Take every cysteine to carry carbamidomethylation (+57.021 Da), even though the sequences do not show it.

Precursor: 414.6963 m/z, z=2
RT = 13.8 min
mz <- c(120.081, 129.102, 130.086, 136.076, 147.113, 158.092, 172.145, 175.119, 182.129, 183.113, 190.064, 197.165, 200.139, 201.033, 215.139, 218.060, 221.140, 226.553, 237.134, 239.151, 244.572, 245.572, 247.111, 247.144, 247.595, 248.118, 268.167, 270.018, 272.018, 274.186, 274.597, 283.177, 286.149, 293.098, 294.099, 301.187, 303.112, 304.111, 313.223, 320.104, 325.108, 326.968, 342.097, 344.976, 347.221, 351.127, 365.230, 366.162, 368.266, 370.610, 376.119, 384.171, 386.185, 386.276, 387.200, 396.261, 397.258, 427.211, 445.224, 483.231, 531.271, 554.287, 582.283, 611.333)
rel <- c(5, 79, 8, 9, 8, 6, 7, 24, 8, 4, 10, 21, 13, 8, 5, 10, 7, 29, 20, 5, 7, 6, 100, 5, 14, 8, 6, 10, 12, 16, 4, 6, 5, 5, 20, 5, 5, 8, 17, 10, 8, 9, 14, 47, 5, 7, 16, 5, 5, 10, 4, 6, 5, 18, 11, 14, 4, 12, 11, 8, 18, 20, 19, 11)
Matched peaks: 247.111 is y2 | 384.171 is y3 | 611.333 is y5 | 386.185 is y6++ | 218.060 is b2 | 445.224 is b4 | 582.283 is b5 | 366.162 is y3-H2O | 427.211 is b4-H2O | 190.064 is a2 | 554.287 is a5 | 365.230 is int KVH
ID: GCKVHPM
Chance of being right: 95%
Modifications: only the fixed ones | Calculated monoisotopic mass: 827.3782 Da | Bond coverage: 4 of 6 | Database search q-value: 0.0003 | Species: Fervidobacterium changbaicum | Specificity: one end was not made by the enzyme

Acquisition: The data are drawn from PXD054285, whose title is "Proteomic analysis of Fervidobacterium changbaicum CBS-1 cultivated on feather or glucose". The sample was prepared from Fervidobacterium changbaicum. Experimental condition: strain: CBS-1; genome: CP026721. The protease used was trypsin. The spectra were recorded on Orbitrap Exploris 480.